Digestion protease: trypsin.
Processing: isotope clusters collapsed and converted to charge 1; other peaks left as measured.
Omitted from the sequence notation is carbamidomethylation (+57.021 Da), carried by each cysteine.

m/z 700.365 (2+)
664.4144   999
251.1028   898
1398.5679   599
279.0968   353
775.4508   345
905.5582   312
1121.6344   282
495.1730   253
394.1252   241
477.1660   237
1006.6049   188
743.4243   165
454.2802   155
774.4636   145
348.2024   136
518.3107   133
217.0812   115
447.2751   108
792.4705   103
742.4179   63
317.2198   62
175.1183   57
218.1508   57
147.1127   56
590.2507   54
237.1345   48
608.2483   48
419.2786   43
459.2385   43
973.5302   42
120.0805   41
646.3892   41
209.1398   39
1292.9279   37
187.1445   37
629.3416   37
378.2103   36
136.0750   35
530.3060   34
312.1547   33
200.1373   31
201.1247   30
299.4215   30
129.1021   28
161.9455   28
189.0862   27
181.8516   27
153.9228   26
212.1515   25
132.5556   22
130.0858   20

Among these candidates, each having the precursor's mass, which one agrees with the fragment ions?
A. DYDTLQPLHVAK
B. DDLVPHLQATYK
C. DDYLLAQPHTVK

Select A (DYDTLQPLHVAK). Matches (b and y ions) = 13 for A, 1 for B and 3 for C.

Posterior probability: 0.99
Peaks accounted for:
  129.10 y(1)-H2O
  130.09 y(1)-NH3
  136.08 immonium Y
  147.11 y(1)
  189.09 int DT-CO
  201.12 y(2)-NH3
  209.14 int HV-CO
  217.08 int DT
  218.15 y(2)
  237.13 int HV
  251.10 a(2)
  279.10 b(2)
  317.22 y(3)
  348.20 int PLH
  394.13 b(3)
  447.28 int PLHV
  454.28 y(4)
  477.17 b(4)-H2O
  495.17 b(4)
  518.31 int PLHVA
  590.25 b(5)-H2O
  608.25 b(5)
  664.41 y(6)
  775.45 y(7)-NH3
  792.47 y(7)
  905.56 y(8)
  1006.60 y(9)
  1121.63 y(10)